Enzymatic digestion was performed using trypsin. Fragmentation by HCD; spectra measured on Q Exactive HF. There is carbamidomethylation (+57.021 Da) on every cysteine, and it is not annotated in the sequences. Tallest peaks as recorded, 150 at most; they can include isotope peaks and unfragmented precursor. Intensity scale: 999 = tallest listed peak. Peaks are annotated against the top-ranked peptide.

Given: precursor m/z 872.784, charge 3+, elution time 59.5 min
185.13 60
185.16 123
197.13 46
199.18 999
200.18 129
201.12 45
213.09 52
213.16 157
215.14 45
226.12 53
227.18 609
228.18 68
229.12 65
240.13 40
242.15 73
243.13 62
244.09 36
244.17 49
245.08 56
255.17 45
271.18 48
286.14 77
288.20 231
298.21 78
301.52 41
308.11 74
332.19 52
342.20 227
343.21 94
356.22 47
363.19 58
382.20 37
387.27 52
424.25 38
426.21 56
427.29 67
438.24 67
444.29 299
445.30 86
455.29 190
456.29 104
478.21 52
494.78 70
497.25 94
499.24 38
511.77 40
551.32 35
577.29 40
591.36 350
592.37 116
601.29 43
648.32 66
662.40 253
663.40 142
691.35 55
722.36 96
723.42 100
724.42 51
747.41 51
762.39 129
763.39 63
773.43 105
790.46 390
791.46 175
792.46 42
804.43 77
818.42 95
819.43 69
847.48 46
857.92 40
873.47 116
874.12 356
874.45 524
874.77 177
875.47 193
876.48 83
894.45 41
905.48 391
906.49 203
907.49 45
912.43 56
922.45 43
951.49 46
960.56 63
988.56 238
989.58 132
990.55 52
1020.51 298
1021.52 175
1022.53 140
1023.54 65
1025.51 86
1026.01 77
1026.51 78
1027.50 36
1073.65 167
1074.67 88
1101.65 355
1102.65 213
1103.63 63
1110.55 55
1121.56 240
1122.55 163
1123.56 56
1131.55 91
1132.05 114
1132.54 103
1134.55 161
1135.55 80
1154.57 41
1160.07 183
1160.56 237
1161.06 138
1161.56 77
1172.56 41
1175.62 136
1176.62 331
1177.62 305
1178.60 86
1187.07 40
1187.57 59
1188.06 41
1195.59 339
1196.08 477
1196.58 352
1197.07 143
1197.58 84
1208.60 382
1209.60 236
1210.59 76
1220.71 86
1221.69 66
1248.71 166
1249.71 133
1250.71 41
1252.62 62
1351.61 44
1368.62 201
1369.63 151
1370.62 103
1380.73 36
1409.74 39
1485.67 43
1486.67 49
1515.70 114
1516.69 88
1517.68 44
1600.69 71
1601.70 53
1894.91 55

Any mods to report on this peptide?
No modifications to list.

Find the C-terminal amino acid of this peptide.
That is arginine (R).

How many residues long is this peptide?
24 residues.

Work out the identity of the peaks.
288.20 (y2 +LR) | 387.27 (y3 +V) | 444.29 (y4 +G) | 591.36 (y5 +F) | 662.40 (y6 +A) | 790.46 (y7 +Q) | 905.48 (y8 +D) | 1020.51 (y9 +D) | 1121.56 (y10 +T) | 1208.60 (y11 +S) | 1368.62 (y12 +C) | 1515.70 (y13 +F) | 1025.51 (y18++) | 1131.55 (y20++ +PD) | 1160.07 (y21++ +G) | 1195.59 (y22++ +A) | 227.18 (b2 +LL) | 298.21 (b3 +A) | 723.42 (b7) | 988.56 (b10 +PPA) | 494.78 (b10++) | 1101.65 (b11 +I) | 551.32 (b11++) | 1248.71 (b12 +F) | 271.18 (y2-NH3) | 773.43 (y7-NH3) | 1351.61 (y12-NH3) | 1187.07 (y22-NH3++) | 199.18 (a2) | 960.56 (a10) | 1073.65 (a11) | 1220.71 (a12) | 185.13 (LA internal) | 185.16 (VL-CO internal) | 213.09 (PD internal) | 213.16 (VL internal) | 226.12 (AGP internal) | 242.15 (LAG internal) | 244.09 (DQ internal) | 308.11 (FC internal) | 426.21 (GPDR internal) | 200.18 (a2 13C) | 228.18 (b2 13C) | 445.30 (y4 13C) | 592.37 (y5 13C) | 663.40 (y6 13C) | 724.42 (b7 13C) | 791.46 (y7 13C) | 792.46 (y7 13C2) | 906.49 (y8 13C) | 907.49 (y8 13C2) | 1021.52 (y9 13C) | 1026.01 (y18++ 13C) | 1026.51 (y18++ 13C2) | 1102.65 (b11 13C) | 1132.05 (y20++ 13C) | 1160.56 (y21++ 13C) | 1161.06 (y21++ 13C2) | 1161.56 (y21++ 13C3) | 1187.57 (y22-NH3++ 13C) | 1196.08 (y22++ 13C) | 1196.58 (y22++ 13C2) | 1197.07 (y22++ 13C3) | 1209.60 (y11 13C) | 1210.59 (y11 13C2) | 1249.71 (b12 13C) | 1250.71 (b12 13C2) | 1369.63 (y12 13C)

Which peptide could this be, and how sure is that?
LLAGPDRPPAIFCSTDDQAFGVLR (0.99)

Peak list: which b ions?
b2, b3, b7, b10, b11 and b12.

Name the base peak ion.
That's a2 at m/z 199.18, in other words the first 2 residues (LL), charge 1+, minus CO.